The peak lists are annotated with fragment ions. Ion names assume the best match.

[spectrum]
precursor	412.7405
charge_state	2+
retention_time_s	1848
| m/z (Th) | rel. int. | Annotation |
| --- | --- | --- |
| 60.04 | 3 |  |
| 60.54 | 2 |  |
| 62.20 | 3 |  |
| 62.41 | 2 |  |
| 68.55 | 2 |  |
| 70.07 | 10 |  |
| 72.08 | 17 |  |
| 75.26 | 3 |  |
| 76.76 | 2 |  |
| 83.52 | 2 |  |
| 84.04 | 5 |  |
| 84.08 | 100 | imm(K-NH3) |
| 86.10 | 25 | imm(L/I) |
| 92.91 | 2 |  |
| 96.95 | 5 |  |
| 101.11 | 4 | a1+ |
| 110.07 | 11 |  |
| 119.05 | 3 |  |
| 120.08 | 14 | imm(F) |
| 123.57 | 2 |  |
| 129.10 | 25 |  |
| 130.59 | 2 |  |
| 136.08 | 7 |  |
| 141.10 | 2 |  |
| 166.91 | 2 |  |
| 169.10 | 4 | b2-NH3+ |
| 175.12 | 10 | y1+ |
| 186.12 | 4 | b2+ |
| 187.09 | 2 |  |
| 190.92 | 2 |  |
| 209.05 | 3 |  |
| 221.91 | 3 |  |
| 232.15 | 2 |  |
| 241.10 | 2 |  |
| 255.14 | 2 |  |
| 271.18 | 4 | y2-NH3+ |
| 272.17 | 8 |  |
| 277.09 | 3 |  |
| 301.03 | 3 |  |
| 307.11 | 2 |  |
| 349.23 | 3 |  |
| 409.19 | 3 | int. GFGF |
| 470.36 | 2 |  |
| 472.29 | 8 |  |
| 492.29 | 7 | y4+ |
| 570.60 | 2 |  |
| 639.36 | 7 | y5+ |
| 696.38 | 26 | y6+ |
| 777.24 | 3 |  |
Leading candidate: KGFGFIR
How sure: near certain, 99%
Lower-ranked matches: -
Modifications: none; Precursor error: -4.9 ppm; Share of listed intensity explained: 56%; Cleavages seen: 4 of 6; Source protein: DNA-binding transcriptional repressor (cspE, A0A0K2GBE9); Protein positions: 14-20; Observed mass: 823.466 Da; Order taken from the database: G4-I6

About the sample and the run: The sample analysed here came from Nitrospira moscoviensis. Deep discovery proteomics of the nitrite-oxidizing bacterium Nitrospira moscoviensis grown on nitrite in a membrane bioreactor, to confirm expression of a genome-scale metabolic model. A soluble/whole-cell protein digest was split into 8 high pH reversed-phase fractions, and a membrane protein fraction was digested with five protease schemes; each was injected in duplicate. Experimental condition: run type: fraction series; strain: M-1; genome: NZ_CP011801.1; material: cells; medium: NOB mineral salts medium with nitrite; setting: membrane bioreactor, steady state; extract: soluble protein fraction, high pH reversed-phase fractionated; fraction: high pH fraction 6. Protease: trypsin. The data come from Q Exactive.